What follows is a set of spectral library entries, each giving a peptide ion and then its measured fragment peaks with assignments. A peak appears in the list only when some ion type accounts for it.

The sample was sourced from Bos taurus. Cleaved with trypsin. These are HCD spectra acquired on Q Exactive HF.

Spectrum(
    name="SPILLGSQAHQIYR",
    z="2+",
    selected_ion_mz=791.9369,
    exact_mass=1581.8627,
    moz=[110.071, 136.076, 157.097, 175.119, 183.149, 185.092, 199.180, 211.144, 227.176, 280.167, 298.174, 411.255, 524.341, 530.260, 579.322, 586.810, 643.354, 716.382, 787.427, 915.474, 1002.513, 1042.517, 1059.533, 1155.586, 1172.617, 1285.699, 1398.776],
    h=[11, 16, 17, 23, 33, 26, 14, 18, 12, 13, 49, 32, 8, 11, 10, 9, 11, 12, 12, 9, 20, 8, 100, 8, 61, 38, 10],
    ann=["imm H", "imm Y", "a2", "y1", "int(PI-28)", "b2", "int(IL-28)", "int(PI)", "int(IL)", "b3-18", "b3", "b4", "b5", "y9(2+)", "y4", "y10(2+)", "y11(2+)", "y5", "y6", "y7", "y8", "y9-17", "y9", "y10-17", "y10", "y11", "y12"]
)
Reliability: 0.99

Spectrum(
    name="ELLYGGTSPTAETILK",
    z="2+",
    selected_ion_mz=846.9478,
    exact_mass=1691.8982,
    moz=[129.103, 136.076, 147.112, 215.139, 243.134, 260.198, 356.221, 838.434, 872.508, 959.543, 1117.609, 1174.637, 1337.697],
    h=[42, 48, 37, 87, 100, 18, 19, 52, 39, 22, 31, 75, 50],
    ann=["y1-18", "imm Y", "y1", "a2", "b2", "y2", "b3", "precursor-17(2+)", "y8", "y9", "y11", "y12", "y13"]
)
Reliability: 0.90

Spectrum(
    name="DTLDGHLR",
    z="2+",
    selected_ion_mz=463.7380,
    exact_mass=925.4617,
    moz=[110.071, 175.119, 187.144, 189.087, 195.090, 197.128, 199.071, 215.140, 217.082, 241.646, 288.203, 299.159, 310.114, 312.156, 346.695, 355.701, 406.223, 423.197, 425.263, 454.730, 482.282, 579.299, 580.286, 597.309, 692.381, 693.366, 710.392],
    h=[12, 27, 14, 49, 3, 4, 12, 3, 29, 6, 12, 8, 6, 7, 3, 13, 3, 3, 7, 5, 70, 4, 9, 100, 3, 5, 56],
    ann=["imm H", "y1", "int(TL-28)", "a2", "int(GH)", "int(TL-18)", "b2-18", "int(TL)", "b2", "y4(2+)", "y2", "y5(2+)", "int(DGH)", "b3-18", "y6-18(2+)", "y6(2+)", "y7(2+)", "int(LDGH)", "y3", "precursor-18(2+)", "y4", "y5-18", "y5-17", "y5", "y6-18", "y6-17", "y6"]
)
Reliability: 0.99